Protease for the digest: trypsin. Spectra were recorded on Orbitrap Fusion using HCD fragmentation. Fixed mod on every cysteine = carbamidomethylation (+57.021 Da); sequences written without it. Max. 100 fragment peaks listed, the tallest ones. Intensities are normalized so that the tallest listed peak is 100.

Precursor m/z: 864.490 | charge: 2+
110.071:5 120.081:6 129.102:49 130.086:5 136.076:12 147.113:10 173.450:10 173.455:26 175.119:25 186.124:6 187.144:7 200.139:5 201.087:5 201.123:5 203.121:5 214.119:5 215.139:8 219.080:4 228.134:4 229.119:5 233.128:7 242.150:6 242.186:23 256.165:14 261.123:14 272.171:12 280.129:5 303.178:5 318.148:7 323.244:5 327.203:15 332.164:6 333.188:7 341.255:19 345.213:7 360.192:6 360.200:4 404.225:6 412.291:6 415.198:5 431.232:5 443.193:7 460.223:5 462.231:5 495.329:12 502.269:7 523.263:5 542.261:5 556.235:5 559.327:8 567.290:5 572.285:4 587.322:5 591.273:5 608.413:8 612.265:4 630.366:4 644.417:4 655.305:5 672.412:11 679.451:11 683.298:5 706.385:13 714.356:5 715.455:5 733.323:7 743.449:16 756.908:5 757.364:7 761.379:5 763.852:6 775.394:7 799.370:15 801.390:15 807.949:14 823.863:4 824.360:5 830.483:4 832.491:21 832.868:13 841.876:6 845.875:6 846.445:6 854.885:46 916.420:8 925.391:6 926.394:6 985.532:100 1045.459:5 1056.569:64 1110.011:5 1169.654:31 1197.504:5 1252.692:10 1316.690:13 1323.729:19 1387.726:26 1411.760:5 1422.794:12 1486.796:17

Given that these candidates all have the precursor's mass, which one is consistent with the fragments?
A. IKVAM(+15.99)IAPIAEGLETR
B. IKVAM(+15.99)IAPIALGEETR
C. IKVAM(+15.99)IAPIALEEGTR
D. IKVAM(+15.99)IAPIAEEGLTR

C: IKVAM(+15.99)IAPIALEEGTR.

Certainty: near certain
Marked peaks:
mz,ion
985.532,y9
1056.569,y10
1169.654,y11
1387.726,y13
175.119,y1
242.186,b2
832.491,precursor-CH4SO²⁺
1323.729,y13-CH4SO
341.255,b3
1486.796,y14
743.449,b7
807.949,y15²⁺
1316.690,y12
1422.794,y14-CH4SO
495.329,b5-CH4SO
679.451,b7-CH4SO
672.412,b6
1252.692,y12-CH4SO
608.413,b6-CH4SO
559.327,b5
318.148,internal VAM(+15.99)
775.394,y7
333.188,y3
412.291,b4
332.164,internal AM(+15.99)I
462.231,y4
591.273,y5
715.455,a7
431.232,internal VAM(+15.99)I
323.244,b3-H2O
644.417,a6